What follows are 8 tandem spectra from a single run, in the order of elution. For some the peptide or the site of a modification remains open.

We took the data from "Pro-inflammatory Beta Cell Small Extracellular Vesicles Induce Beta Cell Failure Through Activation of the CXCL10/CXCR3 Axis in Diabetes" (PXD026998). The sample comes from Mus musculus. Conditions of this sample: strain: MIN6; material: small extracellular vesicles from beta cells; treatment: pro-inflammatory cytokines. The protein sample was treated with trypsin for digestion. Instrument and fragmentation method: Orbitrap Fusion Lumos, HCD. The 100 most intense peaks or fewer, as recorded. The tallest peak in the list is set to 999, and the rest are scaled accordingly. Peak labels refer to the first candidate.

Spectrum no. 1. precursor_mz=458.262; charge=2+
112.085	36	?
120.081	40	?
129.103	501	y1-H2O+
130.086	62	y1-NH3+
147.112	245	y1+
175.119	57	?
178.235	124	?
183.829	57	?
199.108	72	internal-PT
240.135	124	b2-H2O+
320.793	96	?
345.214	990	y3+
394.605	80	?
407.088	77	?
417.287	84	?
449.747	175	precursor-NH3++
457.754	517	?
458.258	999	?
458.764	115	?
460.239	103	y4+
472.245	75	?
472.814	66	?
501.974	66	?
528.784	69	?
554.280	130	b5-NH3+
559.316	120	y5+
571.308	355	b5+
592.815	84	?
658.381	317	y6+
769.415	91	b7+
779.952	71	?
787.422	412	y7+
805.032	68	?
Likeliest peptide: KEVVDPTK (very high, 99%)
Elemental formula: C40H70N10O14
Intensity explained: 57%
Bond coverage: 6 of 7
Source protein: Alpha-2-HS-glycoprotein (AHSG, P12763)

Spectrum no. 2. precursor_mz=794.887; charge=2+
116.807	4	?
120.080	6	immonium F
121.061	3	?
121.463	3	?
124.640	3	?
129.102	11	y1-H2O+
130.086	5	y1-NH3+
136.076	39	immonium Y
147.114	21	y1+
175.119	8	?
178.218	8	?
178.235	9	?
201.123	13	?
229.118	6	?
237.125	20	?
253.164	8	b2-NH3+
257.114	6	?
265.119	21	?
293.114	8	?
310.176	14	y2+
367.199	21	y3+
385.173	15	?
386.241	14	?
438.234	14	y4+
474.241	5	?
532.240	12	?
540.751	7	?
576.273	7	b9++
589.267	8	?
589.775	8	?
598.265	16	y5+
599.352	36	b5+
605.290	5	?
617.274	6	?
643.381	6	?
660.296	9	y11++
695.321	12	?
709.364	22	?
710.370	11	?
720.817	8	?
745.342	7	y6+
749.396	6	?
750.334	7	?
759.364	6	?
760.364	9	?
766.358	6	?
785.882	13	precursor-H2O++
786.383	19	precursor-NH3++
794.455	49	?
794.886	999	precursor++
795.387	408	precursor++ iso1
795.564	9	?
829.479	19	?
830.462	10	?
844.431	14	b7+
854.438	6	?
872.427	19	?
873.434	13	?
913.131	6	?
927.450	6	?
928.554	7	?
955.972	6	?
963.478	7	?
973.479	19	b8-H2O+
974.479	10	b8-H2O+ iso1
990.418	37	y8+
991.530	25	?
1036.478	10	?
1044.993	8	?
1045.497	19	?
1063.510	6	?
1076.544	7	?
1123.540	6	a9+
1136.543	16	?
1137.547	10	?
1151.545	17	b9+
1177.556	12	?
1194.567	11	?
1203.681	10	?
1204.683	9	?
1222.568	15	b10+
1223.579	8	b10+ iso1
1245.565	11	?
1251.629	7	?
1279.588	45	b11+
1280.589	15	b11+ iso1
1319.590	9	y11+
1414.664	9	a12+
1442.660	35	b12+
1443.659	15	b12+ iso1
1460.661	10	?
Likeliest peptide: IRITDNMFC[Carbamidomethyl]AGYK (very high, 99%)
Elemental formula: C69H109N19O20S2
Intensity explained: 76%
Bond coverage: 8 of 12
Source protein: Prothrombin (F2, P00735)

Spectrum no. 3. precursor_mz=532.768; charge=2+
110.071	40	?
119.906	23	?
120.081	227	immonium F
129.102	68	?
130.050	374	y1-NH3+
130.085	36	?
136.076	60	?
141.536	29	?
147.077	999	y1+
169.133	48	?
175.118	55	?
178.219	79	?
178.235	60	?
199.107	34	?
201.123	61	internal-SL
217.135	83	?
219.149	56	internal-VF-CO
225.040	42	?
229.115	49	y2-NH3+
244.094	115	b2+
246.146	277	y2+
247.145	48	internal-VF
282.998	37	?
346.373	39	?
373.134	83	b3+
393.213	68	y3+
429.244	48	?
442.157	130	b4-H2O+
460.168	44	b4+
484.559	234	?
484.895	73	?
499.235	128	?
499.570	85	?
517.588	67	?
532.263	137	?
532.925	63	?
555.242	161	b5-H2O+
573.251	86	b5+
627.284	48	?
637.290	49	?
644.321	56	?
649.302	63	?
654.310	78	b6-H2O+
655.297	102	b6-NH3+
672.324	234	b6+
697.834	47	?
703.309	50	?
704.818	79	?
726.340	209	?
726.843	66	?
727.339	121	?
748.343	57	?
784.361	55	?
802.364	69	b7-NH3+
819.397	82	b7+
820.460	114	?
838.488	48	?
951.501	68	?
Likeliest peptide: NEESLVFVQ (very high, 99%)
Elemental formula: C47H73N11O17
Intensity explained: 55%
Bond coverage: 7 of 8
Source protein: Alpha-2-macroglobulin (A2M, Q7SIH1)

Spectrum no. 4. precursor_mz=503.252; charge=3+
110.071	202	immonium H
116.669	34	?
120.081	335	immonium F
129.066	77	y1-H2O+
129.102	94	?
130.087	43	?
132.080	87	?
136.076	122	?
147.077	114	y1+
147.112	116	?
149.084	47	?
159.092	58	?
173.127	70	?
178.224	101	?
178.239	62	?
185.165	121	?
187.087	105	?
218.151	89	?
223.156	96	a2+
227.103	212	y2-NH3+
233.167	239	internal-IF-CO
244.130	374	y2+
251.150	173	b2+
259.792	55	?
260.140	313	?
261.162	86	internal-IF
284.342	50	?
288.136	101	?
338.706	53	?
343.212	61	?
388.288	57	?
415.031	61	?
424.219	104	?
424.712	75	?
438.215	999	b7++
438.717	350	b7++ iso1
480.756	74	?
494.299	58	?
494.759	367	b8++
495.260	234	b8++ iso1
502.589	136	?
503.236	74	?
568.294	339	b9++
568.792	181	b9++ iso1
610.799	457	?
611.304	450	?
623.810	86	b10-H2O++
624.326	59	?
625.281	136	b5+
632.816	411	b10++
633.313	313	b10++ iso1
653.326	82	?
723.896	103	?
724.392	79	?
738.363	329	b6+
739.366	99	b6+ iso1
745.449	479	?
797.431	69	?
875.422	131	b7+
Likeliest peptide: HLQMDIHIFEPQ (very high, 99%)
Elemental formula: C68H102N18O19S
Intensity explained: 58%
Bond coverage: 8 of 11
Source protein: Inter-alpha-trypsin inhibitor heavy chain H4 (ITIH4, Q3T052)

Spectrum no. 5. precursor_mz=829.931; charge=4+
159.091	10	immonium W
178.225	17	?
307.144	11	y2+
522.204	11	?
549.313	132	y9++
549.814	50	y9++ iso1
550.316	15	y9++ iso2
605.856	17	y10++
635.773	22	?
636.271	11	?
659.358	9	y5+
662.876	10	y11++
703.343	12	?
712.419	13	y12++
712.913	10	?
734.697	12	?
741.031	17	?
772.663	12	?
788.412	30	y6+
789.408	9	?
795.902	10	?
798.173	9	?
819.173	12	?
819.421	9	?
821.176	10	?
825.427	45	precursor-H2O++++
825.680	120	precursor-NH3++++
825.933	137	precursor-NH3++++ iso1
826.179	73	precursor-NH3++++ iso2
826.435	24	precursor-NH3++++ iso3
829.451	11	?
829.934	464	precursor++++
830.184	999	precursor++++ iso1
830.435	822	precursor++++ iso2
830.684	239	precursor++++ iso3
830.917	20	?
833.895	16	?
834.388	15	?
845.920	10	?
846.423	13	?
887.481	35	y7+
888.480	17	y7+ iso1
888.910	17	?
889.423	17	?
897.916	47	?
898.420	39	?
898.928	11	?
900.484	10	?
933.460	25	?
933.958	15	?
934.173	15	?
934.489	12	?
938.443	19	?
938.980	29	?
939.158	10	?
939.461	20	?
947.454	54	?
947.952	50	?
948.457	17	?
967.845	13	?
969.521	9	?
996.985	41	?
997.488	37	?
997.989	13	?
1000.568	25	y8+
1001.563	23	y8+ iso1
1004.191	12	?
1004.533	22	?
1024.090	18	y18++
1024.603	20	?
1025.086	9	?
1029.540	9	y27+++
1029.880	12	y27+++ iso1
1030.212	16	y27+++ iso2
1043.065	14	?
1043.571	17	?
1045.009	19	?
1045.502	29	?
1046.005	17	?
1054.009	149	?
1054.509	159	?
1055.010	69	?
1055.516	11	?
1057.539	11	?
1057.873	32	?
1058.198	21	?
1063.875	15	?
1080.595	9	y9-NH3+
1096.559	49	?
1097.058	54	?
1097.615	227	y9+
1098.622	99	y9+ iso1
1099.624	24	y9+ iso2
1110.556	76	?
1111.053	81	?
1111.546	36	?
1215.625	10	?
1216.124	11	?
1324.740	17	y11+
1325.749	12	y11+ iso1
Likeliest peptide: ETWTTSVAEVQPSVLQVVNLPLVERPVC[Carbamidomethyl]K plus a calcium ion in place of two protons (+37.947 Da), site not determined (high, 90%)
Source protein: Prothrombin (F2, P00735)

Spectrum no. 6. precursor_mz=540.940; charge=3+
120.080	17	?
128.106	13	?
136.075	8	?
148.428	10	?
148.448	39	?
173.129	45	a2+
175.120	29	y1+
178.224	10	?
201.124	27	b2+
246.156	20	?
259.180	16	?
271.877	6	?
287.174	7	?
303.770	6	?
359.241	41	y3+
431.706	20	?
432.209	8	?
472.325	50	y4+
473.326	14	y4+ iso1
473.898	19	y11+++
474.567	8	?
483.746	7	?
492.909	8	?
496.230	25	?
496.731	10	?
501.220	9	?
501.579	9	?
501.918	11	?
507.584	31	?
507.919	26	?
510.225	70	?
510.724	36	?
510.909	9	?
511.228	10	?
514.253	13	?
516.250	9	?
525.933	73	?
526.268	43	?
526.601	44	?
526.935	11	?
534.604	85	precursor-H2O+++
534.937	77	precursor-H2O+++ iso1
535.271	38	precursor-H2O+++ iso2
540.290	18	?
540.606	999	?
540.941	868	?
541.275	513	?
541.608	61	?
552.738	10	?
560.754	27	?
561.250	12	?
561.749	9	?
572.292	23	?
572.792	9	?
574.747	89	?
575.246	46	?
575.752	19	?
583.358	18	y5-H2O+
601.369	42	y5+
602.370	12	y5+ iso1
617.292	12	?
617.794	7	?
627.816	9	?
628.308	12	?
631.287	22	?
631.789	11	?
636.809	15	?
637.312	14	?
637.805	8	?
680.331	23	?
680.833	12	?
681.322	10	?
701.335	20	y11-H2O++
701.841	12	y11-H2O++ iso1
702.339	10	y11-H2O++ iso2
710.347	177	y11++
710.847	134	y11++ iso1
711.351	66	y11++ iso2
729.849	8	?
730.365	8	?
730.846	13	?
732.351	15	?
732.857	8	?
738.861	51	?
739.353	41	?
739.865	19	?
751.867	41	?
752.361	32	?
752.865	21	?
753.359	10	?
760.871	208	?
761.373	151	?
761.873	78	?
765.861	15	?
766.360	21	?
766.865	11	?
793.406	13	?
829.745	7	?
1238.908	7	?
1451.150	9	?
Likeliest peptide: SLQEC[Carbamidomethyl]SQWELALR via the M+1 peak (low, 50%)

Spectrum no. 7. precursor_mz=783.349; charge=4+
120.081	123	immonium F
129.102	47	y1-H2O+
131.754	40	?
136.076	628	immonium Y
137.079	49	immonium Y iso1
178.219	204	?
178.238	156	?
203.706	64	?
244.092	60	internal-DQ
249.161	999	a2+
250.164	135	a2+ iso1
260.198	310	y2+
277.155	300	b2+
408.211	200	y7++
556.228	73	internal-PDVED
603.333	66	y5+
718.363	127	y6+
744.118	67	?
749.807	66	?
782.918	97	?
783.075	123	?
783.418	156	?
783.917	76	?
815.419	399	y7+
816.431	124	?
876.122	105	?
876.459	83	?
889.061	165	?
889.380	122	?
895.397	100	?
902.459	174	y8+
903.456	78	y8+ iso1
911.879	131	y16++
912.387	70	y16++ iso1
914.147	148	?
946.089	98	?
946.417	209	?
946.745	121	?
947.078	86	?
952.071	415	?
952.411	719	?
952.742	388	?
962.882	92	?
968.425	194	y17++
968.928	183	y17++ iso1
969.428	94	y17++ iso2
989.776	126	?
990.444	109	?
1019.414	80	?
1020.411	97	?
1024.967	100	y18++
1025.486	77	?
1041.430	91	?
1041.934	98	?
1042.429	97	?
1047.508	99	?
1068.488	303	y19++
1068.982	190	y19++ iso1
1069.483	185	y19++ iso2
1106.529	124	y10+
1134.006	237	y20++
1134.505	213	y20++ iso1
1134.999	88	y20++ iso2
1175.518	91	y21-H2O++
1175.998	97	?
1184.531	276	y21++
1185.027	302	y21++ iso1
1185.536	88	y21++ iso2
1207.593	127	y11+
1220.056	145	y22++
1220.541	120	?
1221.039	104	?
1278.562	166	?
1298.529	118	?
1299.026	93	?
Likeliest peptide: YLGDQDATMSILDISMMTGFSPDVEDLK plus a calcium ion in place of two protons (+37.947 Da), site not determined (high, 90%)
Source protein: Complement C3 (C3, Q2UVX4)

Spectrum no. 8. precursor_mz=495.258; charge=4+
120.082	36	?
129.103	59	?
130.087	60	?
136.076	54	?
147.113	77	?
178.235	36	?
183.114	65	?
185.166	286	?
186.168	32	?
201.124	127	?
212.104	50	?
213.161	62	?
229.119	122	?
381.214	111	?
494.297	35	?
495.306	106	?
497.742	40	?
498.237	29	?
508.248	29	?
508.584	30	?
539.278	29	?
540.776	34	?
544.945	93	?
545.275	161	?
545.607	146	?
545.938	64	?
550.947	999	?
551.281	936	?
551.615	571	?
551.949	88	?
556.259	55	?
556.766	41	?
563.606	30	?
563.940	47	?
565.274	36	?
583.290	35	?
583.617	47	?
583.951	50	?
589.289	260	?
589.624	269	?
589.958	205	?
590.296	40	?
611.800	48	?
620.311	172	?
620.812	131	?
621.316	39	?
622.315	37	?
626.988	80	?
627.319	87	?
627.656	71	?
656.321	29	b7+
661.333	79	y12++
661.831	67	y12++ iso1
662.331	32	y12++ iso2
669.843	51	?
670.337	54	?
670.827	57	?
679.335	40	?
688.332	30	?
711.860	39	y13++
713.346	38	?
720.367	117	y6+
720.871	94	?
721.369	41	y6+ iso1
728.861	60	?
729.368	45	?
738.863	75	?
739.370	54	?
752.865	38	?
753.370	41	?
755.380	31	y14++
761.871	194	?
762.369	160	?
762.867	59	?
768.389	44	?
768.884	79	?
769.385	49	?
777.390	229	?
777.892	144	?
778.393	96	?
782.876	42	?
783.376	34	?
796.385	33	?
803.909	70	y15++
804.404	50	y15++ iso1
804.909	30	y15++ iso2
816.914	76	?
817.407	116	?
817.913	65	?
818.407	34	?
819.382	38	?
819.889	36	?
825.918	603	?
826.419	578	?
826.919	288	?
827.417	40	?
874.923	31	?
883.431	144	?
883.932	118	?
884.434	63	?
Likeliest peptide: TTPAPSTNSVLSTSTNRSR via the M+1 peak (low, 60%)